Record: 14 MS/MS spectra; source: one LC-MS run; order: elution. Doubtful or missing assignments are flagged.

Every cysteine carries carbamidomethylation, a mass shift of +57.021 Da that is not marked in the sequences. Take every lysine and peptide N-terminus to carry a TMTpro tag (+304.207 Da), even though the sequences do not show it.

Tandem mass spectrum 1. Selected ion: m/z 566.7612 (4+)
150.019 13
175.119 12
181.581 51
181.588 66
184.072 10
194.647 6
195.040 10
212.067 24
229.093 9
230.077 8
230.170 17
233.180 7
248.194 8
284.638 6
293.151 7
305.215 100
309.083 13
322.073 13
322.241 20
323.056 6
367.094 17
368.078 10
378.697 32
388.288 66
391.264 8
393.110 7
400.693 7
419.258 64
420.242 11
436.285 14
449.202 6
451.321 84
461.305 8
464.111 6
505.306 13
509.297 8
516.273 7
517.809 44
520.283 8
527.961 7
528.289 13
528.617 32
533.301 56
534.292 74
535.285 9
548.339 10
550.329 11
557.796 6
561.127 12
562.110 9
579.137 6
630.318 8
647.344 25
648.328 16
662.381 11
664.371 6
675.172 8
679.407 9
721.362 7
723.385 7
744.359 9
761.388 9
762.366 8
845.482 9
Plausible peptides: unknown

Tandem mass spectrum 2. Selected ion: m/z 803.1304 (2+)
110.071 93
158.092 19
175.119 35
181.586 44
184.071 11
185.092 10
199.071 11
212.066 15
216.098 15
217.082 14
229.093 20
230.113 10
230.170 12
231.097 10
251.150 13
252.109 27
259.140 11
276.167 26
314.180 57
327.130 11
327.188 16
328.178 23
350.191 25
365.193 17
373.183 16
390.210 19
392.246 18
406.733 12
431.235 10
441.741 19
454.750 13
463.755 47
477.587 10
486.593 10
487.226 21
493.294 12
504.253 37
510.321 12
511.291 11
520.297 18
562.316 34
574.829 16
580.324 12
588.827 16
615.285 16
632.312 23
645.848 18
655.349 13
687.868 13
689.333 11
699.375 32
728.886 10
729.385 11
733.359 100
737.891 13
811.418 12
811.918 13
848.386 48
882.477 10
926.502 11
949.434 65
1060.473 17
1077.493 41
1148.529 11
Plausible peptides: unassigned

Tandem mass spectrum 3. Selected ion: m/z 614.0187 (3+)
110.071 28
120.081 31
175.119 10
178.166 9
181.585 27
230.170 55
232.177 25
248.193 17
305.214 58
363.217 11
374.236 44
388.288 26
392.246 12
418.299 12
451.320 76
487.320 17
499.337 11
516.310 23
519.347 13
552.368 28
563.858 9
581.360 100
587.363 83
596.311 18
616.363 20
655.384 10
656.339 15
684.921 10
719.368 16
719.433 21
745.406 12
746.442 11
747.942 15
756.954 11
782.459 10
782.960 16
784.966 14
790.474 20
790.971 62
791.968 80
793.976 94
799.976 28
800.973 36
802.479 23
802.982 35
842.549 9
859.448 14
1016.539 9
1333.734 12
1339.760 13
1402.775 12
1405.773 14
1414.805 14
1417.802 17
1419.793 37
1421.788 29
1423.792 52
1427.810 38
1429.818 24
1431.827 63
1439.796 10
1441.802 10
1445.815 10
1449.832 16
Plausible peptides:
1) S[+79.9663]IEENKK (prob. 0.65)
2) S[+79.9663]LEENKK (prob. 0.35)
Ions assigned, taking the likeliest candidate: 305.214: whole tag, 451.320: y1, 487.320: b2-H3PO4, 499.337: y3++, 563.858: y4++, 581.360: p-H3PO4+++, 616.363: b3-H3PO4, 684.921: y6++, 745.406: b4-H3PO4, 859.448: b5-H3PO4

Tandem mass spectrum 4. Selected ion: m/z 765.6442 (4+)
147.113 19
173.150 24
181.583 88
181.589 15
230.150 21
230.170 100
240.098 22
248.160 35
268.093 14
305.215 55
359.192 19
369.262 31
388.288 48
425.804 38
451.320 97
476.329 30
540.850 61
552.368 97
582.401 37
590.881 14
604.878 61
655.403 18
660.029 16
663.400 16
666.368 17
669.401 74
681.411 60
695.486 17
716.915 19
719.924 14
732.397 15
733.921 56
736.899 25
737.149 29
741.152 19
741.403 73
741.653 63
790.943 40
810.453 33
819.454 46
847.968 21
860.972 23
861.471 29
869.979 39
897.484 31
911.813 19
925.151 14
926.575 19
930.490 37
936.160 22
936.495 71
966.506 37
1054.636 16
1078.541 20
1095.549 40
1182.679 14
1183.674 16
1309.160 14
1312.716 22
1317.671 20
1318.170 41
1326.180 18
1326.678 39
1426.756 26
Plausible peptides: none found

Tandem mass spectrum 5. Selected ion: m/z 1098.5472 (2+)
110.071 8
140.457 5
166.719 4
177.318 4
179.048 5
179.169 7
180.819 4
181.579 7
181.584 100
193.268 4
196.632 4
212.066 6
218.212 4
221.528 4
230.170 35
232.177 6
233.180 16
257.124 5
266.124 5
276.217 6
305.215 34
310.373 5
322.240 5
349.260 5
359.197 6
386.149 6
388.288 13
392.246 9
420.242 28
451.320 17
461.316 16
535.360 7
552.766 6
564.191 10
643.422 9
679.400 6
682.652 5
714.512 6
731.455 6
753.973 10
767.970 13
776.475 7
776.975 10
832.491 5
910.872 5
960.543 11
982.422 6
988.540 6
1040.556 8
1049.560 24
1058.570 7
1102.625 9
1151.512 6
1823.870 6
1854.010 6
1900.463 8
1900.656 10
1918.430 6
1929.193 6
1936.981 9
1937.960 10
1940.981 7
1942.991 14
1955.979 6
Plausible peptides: unassigned

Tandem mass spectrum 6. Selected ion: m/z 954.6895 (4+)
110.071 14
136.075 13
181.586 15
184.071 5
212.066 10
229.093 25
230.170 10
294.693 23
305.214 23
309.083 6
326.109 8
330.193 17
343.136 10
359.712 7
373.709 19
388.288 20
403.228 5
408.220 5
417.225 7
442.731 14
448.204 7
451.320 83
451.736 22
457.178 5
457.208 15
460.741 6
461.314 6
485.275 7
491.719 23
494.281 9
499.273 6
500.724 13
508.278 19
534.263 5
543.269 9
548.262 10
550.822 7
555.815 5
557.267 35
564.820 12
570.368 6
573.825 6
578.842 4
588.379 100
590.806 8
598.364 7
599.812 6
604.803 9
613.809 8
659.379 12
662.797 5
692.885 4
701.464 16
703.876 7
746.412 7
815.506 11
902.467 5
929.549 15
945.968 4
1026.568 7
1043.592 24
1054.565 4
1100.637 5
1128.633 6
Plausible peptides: unidentified

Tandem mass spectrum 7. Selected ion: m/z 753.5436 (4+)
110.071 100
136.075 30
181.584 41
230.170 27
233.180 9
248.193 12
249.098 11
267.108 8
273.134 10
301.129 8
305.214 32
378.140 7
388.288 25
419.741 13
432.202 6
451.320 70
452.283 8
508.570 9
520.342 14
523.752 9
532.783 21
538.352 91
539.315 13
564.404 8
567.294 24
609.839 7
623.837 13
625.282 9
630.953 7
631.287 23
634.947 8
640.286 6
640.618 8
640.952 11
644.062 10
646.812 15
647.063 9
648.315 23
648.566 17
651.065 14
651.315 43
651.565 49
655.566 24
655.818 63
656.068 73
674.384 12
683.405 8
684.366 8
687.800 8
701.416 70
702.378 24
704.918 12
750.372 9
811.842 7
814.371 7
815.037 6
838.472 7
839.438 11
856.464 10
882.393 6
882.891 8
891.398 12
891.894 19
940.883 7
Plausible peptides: no peptide assigned

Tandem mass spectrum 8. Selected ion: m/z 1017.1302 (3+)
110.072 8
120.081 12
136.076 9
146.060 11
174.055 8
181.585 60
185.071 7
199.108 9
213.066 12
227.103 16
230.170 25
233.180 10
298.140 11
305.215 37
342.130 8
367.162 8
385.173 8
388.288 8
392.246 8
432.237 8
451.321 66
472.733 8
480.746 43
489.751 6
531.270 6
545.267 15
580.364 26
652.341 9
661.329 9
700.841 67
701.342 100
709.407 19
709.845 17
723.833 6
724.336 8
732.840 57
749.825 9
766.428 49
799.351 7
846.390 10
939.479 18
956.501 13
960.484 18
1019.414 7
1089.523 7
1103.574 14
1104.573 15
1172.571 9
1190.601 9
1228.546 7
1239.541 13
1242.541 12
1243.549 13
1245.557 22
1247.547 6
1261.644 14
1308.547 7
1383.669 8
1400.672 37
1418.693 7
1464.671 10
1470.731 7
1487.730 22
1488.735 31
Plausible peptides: no peptide assigned

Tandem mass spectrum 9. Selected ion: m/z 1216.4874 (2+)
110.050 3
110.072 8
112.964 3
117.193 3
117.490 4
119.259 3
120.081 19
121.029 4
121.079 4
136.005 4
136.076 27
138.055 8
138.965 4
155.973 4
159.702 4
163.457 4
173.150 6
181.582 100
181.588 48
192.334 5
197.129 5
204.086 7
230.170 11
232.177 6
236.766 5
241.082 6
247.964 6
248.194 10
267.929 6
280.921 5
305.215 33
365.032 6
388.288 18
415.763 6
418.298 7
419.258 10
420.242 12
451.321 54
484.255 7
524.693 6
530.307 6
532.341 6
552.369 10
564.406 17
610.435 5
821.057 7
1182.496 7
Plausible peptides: no confident match

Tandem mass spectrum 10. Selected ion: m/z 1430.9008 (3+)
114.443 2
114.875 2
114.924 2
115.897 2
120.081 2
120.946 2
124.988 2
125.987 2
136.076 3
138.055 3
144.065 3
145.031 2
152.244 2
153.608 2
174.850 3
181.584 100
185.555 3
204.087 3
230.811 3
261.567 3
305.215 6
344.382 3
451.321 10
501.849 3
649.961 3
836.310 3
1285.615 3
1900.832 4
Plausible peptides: none found

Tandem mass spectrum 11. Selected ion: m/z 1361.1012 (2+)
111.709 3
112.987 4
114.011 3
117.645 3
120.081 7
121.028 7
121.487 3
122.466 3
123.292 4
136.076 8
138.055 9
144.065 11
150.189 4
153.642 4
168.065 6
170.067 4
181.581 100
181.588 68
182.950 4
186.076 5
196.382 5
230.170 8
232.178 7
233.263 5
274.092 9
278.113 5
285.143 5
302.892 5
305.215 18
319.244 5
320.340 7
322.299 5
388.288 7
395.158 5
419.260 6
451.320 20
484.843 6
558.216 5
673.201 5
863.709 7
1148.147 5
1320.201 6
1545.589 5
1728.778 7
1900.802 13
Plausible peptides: unknown

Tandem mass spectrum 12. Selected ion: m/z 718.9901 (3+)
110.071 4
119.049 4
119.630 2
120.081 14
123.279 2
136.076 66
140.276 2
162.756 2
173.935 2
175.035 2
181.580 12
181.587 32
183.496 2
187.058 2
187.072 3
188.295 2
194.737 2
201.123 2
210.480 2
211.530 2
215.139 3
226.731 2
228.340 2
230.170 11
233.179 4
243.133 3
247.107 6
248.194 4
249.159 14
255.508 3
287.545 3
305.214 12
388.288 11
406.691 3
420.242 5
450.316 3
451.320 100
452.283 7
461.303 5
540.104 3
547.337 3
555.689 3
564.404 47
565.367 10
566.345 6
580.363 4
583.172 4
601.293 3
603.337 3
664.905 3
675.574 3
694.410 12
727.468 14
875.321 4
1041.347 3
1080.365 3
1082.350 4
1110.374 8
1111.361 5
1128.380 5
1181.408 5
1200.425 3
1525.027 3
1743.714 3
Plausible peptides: unassigned

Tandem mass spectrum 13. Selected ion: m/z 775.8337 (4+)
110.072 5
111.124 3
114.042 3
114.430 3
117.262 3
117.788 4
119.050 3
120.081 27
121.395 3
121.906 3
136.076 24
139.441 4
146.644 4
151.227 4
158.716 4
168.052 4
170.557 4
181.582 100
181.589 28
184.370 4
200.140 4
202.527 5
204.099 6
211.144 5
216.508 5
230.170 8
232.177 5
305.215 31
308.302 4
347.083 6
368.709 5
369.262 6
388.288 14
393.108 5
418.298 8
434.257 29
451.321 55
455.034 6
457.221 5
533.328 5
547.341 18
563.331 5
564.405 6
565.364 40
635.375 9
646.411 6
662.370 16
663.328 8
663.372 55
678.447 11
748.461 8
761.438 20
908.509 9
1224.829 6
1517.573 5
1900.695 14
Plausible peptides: unassigned

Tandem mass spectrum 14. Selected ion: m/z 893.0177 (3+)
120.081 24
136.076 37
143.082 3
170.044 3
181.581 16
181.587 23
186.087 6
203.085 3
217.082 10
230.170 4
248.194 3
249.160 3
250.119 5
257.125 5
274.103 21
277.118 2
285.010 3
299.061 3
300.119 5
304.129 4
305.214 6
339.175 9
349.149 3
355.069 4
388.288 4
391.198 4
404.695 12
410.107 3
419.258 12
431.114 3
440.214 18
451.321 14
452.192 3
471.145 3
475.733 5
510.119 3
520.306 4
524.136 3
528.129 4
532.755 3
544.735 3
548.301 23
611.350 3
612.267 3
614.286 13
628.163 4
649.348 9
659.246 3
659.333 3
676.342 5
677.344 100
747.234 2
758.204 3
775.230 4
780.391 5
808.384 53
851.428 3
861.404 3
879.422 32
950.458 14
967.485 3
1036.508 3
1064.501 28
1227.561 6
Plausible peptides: no peptide assigned

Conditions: The sample was obtained from Plasmodium falciparum 3D7. The sample: strain: 3D7; material: schizonts; treatment: compound 2 for 2 h then washout for 15 min; extract: phosphopeptides (SMOAC TiO2 and Fe-NTA), high pH reversed-phase fraction; tmt mix: PKG-GFP control, pkg T695A and pkg T695E lines (rapamycin treated), 3 biological x 2 technical replicates; fraction: 4. Protease: trypsin. MS/MS on Orbitrap Eclipse, fragmentation by HCD.